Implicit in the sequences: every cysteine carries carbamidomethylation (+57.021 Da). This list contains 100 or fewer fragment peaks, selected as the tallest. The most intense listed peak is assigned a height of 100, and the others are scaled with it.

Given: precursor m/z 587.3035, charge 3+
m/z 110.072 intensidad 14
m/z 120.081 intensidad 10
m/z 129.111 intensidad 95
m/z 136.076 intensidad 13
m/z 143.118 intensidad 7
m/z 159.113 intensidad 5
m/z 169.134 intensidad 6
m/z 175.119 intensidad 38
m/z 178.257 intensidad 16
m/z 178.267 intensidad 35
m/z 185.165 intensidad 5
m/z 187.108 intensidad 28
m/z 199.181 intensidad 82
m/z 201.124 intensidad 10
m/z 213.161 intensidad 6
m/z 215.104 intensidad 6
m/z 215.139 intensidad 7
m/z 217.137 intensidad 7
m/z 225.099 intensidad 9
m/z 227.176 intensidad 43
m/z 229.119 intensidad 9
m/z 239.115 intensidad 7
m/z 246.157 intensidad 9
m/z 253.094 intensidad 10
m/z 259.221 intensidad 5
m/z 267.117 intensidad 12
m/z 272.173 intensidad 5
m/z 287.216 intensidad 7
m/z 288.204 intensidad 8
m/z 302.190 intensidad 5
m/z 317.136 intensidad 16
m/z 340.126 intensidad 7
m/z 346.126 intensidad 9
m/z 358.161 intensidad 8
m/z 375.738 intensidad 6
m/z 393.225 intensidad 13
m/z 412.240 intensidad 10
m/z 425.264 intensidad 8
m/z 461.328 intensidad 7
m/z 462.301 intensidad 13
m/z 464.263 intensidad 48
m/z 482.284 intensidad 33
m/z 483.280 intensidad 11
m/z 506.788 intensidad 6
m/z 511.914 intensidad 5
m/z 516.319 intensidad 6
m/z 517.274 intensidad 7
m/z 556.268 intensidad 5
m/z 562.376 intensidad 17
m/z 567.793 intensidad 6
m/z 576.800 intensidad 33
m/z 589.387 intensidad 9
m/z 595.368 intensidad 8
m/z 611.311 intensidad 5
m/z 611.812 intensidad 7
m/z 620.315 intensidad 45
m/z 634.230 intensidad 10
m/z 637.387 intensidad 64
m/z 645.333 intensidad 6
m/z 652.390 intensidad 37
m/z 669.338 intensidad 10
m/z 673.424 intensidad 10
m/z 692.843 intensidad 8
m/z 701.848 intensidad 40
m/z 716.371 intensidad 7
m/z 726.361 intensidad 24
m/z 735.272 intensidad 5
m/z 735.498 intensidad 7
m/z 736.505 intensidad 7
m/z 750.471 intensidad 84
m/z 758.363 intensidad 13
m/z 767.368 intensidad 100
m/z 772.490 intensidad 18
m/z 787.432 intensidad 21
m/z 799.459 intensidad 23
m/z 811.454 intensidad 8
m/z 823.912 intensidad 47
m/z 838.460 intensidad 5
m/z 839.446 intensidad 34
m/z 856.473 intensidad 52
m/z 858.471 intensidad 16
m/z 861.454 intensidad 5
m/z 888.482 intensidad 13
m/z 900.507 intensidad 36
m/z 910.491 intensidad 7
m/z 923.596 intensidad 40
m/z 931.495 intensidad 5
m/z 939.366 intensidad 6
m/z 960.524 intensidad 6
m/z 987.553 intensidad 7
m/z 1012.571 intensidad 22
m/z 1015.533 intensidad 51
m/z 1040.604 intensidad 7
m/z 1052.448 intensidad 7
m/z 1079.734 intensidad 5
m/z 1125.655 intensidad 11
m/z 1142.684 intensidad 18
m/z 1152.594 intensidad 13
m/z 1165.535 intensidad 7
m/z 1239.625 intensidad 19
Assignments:
175.119	y1 +R
288.204	y2 +L
425.264	y3 +H
482.284	y4 +G
595.368	y5 +L
652.390	y6 +G
799.459	y7 +F
900.507	y8 +T
1015.533	y9 +D
1152.594	y10 +H
576.800	y10^2+
1239.625	y11 +S
620.315	y11^2+
701.848	y12^2+ +Y
767.368	y13^2+ +M
511.914	y13^3+
823.912	y14^2+ +L
227.176	b2 +IL
1165.535	b10
567.793	y10-H2O^2+
611.311	y11-H2O^2+
692.843	y12-H2O^2+
758.363	y13-H2O^2+
199.181	a2
225.099	internal-SH
253.094	internal-HD
340.126	internal-SHD
110.072	imm(H)
120.081	imm(F)
136.076	imm(Y)
611.812	y11-H2O^2+ isotope
Interpretation: ILMYSHDTFGLGHLR
Estimated confidence: 0.99
Molecular formula: C80H122N22O21S
Error: +0.6 ppm
Share of listed intensity explained: 43%
Backbone bonds with an ion: 14 of 14
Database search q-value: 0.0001
Protein: Membrane-anchored protein (redA, Q2K031)
Species: Rhizobium etli
Residues the ladder does not order: none

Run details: The sample derives from Rhizobium etli CFN 42. Experimental condition: strain: CFN42; material: free-living cells; setting: free-living culture; time: 6 h growth; medium: minimal medium with ammonium chloride and succinate. Enzyme: trypsin. The peptide ions were fragmented by HCD; the mass spectrometer was LTQ.